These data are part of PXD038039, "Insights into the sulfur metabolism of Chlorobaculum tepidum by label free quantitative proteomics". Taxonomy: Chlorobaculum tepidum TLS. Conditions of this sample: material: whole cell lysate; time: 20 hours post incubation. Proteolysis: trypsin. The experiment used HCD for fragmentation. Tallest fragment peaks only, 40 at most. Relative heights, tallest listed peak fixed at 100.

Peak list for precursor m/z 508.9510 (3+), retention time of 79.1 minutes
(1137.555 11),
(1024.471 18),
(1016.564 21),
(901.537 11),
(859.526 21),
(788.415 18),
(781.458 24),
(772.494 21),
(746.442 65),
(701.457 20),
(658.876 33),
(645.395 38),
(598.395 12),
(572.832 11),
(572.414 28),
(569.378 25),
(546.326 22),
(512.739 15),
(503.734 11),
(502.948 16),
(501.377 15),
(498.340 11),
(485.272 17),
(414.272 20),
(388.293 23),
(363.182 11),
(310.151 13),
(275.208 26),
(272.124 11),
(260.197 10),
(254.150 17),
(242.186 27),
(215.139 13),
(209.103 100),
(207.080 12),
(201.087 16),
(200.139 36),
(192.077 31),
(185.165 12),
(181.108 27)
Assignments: y2 +KK at 275.208 | y3 +L at 388.293 | y4 +I at 501.377 | y5 +A at 572.414 | y6 +E at 701.457 | y7 +A at 772.494 | y8 +E at 901.537 | y9 +D at 1016.564 | y10++ +K at 572.832 | y12++ +TA at 658.876 | y13+++ +H at 485.272 | b2 +AH at 209.103 | b3 +T at 310.151 | b10 at 1024.471 | b10++ at 512.739 | b11 +I at 1137.555 | b4-H2O at 363.182 | b10-H2O++ at 503.734 | a2 at 181.108 | parent-H2O+++ at 502.948 | int AK at 200.139 | int EA at 201.087 | int LK at 242.186 | int AEA at 272.124
Suggested sequence: AHTAKDEAEAILKK - 0.99
Modifications: none | Calculated mass: 1523.8308 Da | Error: +0.3 ppm | Explained intensity: 60% | Backbone bonds with an ion: 12 of 13 | Protein match: ATP synthase subunit b (atpF, Q8KGE9) | Position in protein: 61-74 | Species: Chlorobaculum tepidum | Observed mass: 1523.831 Da | Residues the ladder does not order: none